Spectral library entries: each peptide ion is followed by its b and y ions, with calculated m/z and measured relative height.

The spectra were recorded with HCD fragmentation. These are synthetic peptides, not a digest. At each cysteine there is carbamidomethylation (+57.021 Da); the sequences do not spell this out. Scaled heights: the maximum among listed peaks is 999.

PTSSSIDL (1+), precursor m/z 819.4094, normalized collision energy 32
688.31=914 b7+
621.31=68 y6+
573.29=288 b6+
460.20=999 b5+
373.17=610 b4+
360.21=119 y3+
286.14=491 b3+
247.13=220 y2+
199.11=643 b2+

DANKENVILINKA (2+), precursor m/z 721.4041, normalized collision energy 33
1224.66=20 b11+
1141.69=30 y10+
1110.62=90 b10+
1013.60=120 y9+
997.53=270 b9+
884.45=310 b8+
771.36=450 b7+
672.29=190 b6+
671.45=130 y6+
663.89=40 y12++
628.37=60 y11++
571.35=80 y10++
558.36=330 y5+
558.25=260 b5+
499.27=40 b9++
445.28=340 y4+
442.73=100 b8++
429.21=140 b4+
386.19=90 b7++
336.65=10 b6++
332.19=999 y3+
301.11=150 b3+
218.15=909 y2+
187.07=240 b2+

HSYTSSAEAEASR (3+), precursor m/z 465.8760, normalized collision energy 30
934.39=20 b9+
863.35=140 b8+
820.38=30 y8+
734.31=240 b7+
733.35=110 y7+
663.27=210 b6+
662.31=509 y6+
576.24=80 b5+
533.27=999 y5+
489.21=110 b4+
462.23=739 y4+
432.18=20 b8++
388.16=110 b3+
333.19=609 y3+
267.14=30 y5++
262.15=190 y2+
231.62=30 y4++
225.10=170 b2+
175.12=210 y1+

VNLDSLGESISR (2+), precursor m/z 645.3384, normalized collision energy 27
1190.60=70 y11+
1076.56=470 y10+
963.47=629 y9+
848.45=480 y8+
828.41=10 b8+
761.42=280 y7+
699.37=10 b7+
648.33=979 y6+
642.35=60 b6+
595.80=40 y11++
591.31=120 y5+
538.78=60 y10++
529.26=60 b5+
462.27=200 y4+
442.23=120 b4+
375.24=40 y3+
327.20=170 b3+
262.15=100 y2+
214.12=999 b2+
175.12=40 y1+

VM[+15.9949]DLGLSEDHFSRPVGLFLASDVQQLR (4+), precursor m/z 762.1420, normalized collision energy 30
1286.17=45 y23++
1202.09=242 b22++
1201.12=182 y21++
1176.64=121 y10+
1157.60=106 y20++
1093.08=106 y19++
1065.54=106 b19++
1035.57=197 y18++
1029.57=288 y9+
1009.00=545 b18++
982.83=303 y26+++
967.04=197 y17++
935.46=333 b17++
933.82=999 y25+++
916.48=878 y8+
895.48=318 y24+++
893.50=227 y16++
878.92=45 b16++
857.78=530 y23+++
845.45=923 y7+
801.73=121 b22+++
801.08=106 y21+++
758.42=409 y6+
734.37=61 b20+++
710.69=91 b19+++
673.00=151 b18+++
643.39=439 y5+
623.98=106 b17+++
544.32=394 y4+
475.22=30 b4+
416.26=166 y3+
362.14=333 b3+
288.20=45 y2+
247.11=288 b2+
175.12=166 y1+

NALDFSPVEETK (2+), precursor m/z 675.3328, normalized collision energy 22
1203.55=10 b11+
1164.58=559 y10+
1102.51=20 b10+
1051.49=999 y9+
973.46=10 b9+
936.47=420 y8+
789.40=410 y7+
702.37=290 y6+
648.30=60 b6+
618.31=30 y11++
582.79=130 y10++
561.27=90 b5+
506.25=40 y4+
468.74=10 y8++
414.20=200 b4+
377.20=30 y3+
299.17=400 b3+
248.16=50 y2+
186.09=410 b2+
147.11=20 y1+

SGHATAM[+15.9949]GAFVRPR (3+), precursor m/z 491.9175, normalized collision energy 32
802.47=34 y7+
729.30=17 b8+
674.41=52 y5+
665.35=52 y12++
596.82=999 y11++
561.30=603 y10++
527.34=17 y4+
525.24=34 b6+
510.77=155 y9++
475.26=69 y8++
454.20=52 b5+
401.74=86 y7++
373.23=17 y6++
353.16=224 b4+
337.71=17 y5++
282.12=603 b3+
272.17=86 y2+
175.12=52 y1+
145.06=17 b2+

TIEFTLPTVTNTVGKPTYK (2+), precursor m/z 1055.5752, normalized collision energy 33
1619.90=40 y15+
1518.85=90 y14+
1405.77=999 y13+
1308.72=60 y12+
1207.67=50 y11+
1108.60=180 y10+
1007.55=70 y9+
893.51=70 y8+
883.99=20 y16++
810.45=20 y15++
792.46=80 y7+
759.93=60 y14++
705.38=60 b6+
703.39=270 y13++
693.39=260 y6+
636.37=80 y5+
604.34=30 y11++
592.30=160 b5+
508.28=380 y4+
491.25=140 b4+
344.18=380 b3+
310.18=60 y2+
215.14=330 b2+
147.11=20 y1+

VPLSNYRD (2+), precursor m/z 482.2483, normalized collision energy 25
864.42=80 y7+
767.37=140 y6+
654.28=140 y5+
567.25=20 y4+
432.71=999 y7++
384.19=10 y6++
310.21=20 b3+
197.13=70 b2+

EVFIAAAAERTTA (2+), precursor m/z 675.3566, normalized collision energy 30
1159.61=20 b11+
1121.59=180 y11+
1058.56=20 b10+
974.53=260 y10+
861.44=999 y9+
790.41=699 y8+
719.37=529 y7+
702.38=30 b7+
648.33=420 y6+
631.34=40 b6+
577.29=170 y5+
560.31=60 b5+
489.27=100 b4+
448.25=90 y4+
431.22=10 y9++
376.19=539 b3+
229.12=480 b2+
191.10=40 y2+

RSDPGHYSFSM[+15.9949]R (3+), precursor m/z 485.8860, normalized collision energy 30
806.35=230 y6+
650.30=160 b6+
643.29=250 y5+
567.75=20 b10++
556.25=80 y4+
549.25=290 y9++
513.24=420 b5+
500.72=40 y8++
472.21=150 y7++
450.70=60 b8++
409.19=30 y3+
407.19=70 b7++
359.17=999 b3+
325.65=320 b6++
175.12=40 y1+